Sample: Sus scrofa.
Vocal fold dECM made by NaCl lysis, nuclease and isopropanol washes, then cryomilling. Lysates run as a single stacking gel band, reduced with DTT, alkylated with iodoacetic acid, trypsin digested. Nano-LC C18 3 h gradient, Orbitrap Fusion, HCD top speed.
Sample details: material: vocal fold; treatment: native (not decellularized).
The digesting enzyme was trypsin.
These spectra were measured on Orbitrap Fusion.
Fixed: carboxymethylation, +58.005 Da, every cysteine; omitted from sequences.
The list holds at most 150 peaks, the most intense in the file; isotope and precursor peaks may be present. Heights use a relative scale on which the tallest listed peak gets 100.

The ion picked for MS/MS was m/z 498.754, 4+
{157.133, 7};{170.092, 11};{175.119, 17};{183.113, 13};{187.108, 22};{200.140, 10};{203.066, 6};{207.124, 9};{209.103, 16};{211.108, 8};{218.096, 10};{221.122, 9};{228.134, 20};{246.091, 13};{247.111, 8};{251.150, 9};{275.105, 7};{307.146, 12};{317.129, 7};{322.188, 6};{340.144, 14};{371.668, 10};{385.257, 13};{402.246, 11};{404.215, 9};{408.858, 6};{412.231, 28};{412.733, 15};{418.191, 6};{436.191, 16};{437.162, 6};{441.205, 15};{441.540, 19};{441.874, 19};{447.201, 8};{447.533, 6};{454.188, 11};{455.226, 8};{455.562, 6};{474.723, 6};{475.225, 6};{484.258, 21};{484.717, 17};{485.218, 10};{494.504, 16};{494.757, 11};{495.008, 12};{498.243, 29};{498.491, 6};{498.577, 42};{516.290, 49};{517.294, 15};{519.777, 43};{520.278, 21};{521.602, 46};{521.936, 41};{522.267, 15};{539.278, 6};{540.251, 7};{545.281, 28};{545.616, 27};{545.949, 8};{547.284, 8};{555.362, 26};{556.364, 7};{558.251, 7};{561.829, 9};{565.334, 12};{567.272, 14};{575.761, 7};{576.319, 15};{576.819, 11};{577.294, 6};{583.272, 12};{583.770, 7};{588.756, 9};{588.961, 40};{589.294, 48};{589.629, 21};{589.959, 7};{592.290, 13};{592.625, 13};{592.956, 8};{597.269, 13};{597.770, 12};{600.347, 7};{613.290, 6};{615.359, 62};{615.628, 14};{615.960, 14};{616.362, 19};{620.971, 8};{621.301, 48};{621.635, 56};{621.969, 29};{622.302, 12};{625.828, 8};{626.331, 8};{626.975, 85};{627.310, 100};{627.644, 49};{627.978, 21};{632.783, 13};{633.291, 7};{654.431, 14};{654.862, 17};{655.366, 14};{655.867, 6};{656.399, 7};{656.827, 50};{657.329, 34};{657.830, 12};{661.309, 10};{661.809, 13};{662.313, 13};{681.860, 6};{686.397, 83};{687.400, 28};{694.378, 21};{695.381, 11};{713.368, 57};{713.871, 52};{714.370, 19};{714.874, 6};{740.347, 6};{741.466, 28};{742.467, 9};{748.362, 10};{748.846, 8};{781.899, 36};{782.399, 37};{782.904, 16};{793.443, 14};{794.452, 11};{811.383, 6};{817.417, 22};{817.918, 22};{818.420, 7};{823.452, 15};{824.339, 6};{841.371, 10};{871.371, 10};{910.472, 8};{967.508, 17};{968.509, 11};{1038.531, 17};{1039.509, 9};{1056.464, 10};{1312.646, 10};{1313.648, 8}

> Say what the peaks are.
175.119 y1 +R; 402.246 y4 +GVA; 516.290 y5 +N; 615.359 y6 +V; 686.397 y7 +A; 823.452 y8 +H; 412.231 y8^2; 967.508 y10 +GS; 484.258 y10^2; 519.777 y11^2 +A; 576.319 y12^2 +I; 1312.646 y13 +C; 656.827 y13^2; 713.368 y14^2 +L; 781.899 y15^2 +H; 521.602 y15^3; 817.417 y16^2 +A; 545.281 y16^3; 588.961 y17^3 +M; 626.975 y18^3 +N; 228.134 b2 +IN; 567.272 b5 +MAH; 841.371 b7 +LC; 211.108 b2-NH3; 824.339 b7-NH3; 200.140 a2; 539.278 a5; 209.103 int(AH); 218.096 int(NM-CO); 246.091 int(NM); 247.111 int(LC-CO); 251.150 int(HL); 275.105 int(LC); 317.129 int(NMA); 322.188 int(AHL); 340.144 int(MAH); 454.188 int(NMAH); 412.733 y8^2+i; 517.294 y5+i; 520.278 y11^2+i; 521.936 y15^3+i; 522.267 y15^3+2i; 545.616 y16^3+i; 545.949 y16^3+2i; 576.819 y12^2+i; 589.294 y17^3+i; 589.629 y17^3+2i; 589.959 y17^3+3i; 616.362 y6+i; 627.310 y18^3+i; 627.644 y18^3+2i; 627.978 y18^3+3i; 657.329 y13^2+i; 657.830 y13^2+2i; 687.400 y7+i; 713.871 y14^2+i; 714.370 y14^2+2i; 714.874 y14^2+3i; 782.399 y15^2+i; 782.904 y15^2+2i; 817.918 y16^2+i; 818.420 y16^2+2i; 968.509 y10+i; 1313.648 y13+i

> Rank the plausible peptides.
INMAHLCIAGSHAVNGVAR
Reliability: 99%

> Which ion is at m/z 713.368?
Ion: y14^2. m/z: 713.368. Corresponds to the last 14 residues (LCIAGSHAVNGVAR), charge 2+.

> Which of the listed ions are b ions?
b2, b5 and b7.

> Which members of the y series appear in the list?
y1, y4, y5, y6, y7, y8, y10, y11, y12, y13, y14, y15, y16, y17 and y18.